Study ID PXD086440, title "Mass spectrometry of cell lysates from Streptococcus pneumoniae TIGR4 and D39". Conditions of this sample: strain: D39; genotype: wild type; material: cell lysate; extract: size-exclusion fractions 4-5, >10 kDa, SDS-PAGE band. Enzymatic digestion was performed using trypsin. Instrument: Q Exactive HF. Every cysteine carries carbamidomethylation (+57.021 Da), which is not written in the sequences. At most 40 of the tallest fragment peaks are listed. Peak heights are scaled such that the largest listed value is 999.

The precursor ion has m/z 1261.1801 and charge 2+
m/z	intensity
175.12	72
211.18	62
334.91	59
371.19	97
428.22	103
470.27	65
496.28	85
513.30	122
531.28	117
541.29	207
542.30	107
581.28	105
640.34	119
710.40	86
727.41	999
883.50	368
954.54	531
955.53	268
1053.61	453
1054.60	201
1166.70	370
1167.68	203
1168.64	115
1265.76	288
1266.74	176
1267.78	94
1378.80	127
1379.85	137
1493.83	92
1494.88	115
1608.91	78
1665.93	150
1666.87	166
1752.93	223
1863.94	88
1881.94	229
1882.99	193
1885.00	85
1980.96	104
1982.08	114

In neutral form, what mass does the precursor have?
The m/z less the proton mass (1.00728), all multiplied by 2, is 2520.346 Da.

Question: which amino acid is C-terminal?
R = arginine.

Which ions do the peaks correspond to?
y1 at 175.12, b4 at 371.19, b5 at 428.22, y5 at 531.28, y7-NH3 at 710.40, y7 at 727.41, y9 at 883.50, y10 at 954.54, y11 at 1053.61, y12 at 1166.70, y13 at 1265.76, y16 at 1608.91, y17 at 1665.93, y18 at 1752.93

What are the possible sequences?
1. AVEAGLVESGDDIVIVAGVPVGEAVR (0.99)

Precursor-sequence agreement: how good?
The m/z should be 1261.1790 in theory, so the error is +0.8 ppm.

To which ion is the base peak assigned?
At m/z 727.41: y7, corresponding to the last 7 residues (PVGEAVR), charge 1+.

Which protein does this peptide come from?
Pyruvate kinase (pyk, A0A0H2ZQE0, Streptococcus pneumoniae), residues 466 to 491.